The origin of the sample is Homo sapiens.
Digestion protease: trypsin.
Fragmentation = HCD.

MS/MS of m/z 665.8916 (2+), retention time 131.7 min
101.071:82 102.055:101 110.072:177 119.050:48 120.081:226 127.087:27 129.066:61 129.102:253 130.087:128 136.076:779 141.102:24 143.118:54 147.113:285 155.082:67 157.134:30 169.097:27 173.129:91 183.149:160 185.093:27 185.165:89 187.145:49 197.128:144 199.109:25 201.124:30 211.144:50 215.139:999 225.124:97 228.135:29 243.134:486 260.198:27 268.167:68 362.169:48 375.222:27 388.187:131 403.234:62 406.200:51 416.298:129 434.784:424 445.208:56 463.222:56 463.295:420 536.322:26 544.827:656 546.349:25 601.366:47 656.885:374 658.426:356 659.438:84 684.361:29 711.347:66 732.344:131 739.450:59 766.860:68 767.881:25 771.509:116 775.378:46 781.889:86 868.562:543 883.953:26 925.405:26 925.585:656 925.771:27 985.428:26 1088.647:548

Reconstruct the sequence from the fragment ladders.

The precursor's neutral mass is 1329.769 Da, given m/z 665.8916 and charge 2+.

y series | from C-terminus | start H2O + H+ (19.018):
y1 147.113: +128.095 = K
y2 260.198: +113.085 = L/I
y3 416.298: +156.100 = R
y5 658.426: +242.128 = perhaps E + L/I, or K + N (order unknown)
y6 771.509: +113.083 = L/I
y7 868.562: +97.053 = P
y8 925.585: +57.023 = G
y9 1088.647: +163.062 = Y
From the final y ion to the full peptide (MH+): 242.13 = perhaps E + L/I, or K + N (order unknown)

b series read N-terminus first; origin at a proton (1.007):
b2 243.134: +242.127 = perhaps E + L/I, or K + N (order unknown)
b3 406.200: +163.066 = Y
b4 463.222: +57.022 = G

These steps get as far as [gap 242.127]YGPL[gap 242.128]RLK, leaving the gaps open. Any L could be I.

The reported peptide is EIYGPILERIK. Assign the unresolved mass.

242.127 = EI (calculated 242.127)
242.128 = LE (calculated 242.127)
Whole peptide: calculated 1329.766 Da, measured 1329.769.

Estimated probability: 99%
Peak labels: 102.06 a(1), 127.09 GP-28 internal, 129.10 y(1)-18, 130.09 y(1)-17, 136.08 imm Y, 147.11 y(1), 155.08 GP internal, 183.15 PI-28 internal, 211.14 PI internal, 215.14 a(2), 225.12 b(2)-18, 243.13 b(2), 260.20 y(2), 268.17 GPI internal, 388.19 b(3)-18, 406.20 b(3), 416.30 y(3), 434.78 y(7)(2+), 445.21 b(4)-18, 463.22 b(4), 463.30 y(8)(2+), 544.83 y(9)(2+), 601.37 y(10)(2+), 656.89 parent-18(2+), 658.43 y(5), 771.51 y(6), 868.56 y(7), 925.59 y(8), 1088.65 y(9)